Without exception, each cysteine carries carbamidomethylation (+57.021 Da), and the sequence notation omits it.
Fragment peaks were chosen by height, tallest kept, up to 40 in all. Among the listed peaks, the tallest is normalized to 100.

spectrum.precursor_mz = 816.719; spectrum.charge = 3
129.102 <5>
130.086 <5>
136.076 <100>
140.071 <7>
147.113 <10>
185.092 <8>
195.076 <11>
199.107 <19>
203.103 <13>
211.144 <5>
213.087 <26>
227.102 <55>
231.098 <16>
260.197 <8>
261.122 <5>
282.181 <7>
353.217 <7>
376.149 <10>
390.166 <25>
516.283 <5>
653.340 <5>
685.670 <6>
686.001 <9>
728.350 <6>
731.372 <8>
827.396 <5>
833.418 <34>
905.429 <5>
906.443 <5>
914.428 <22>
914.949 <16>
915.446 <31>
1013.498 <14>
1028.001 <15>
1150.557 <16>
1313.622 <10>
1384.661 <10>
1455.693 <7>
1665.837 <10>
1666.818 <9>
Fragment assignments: 129.102 [y1-H2O+], 130.086 [y1-NH3+], 136.076 [Imm-Y], 147.113 [y1+], 199.107 [int PE-CO], 203.103 [a2+], 211.144 [int PL], 213.087 [b2-H2O+], 227.102 [int PE], 231.098 [b2+], 260.197 [y2+], 261.122 [int YP], 282.181 [int PLA], 353.217 [int PLAA], 376.149 [b3-H2O+], 390.166 [int YPE], 516.283 [int PLAAY], 653.340 [int PLAAYH], 685.670 [y18+++], 686.001 [y18+++ M+1], 728.350 [y13++], 827.396 [y7+], 833.418 [y15++], 906.443 [y16-NH3++], 914.428 [y8+], 914.949 [y16++], 915.446 [y16++ M+1], 1013.498 [y9+], 1028.001 [y18++], 1150.557 [y10+], 1313.622 [y11+], 1384.661 [y12+], 1455.693 [y13+], 1665.837 [y15+]
What it could be:
1. ETYPEYPLAAYHVSGEYSMIK (0.99)
Monoisotopic mass: 2447.1355 Da
Explained intensity: 92%
Bond coverage: 13 of 20
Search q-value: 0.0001
Precursor neutral mass: 2447.135 Da

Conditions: Recorded for this sample: organism: Metallosphaera javensis; material: whole cells; treatment: none (host monoculture). Digest: trypsin. Setup: Orbitrap Exploris 480, HCD.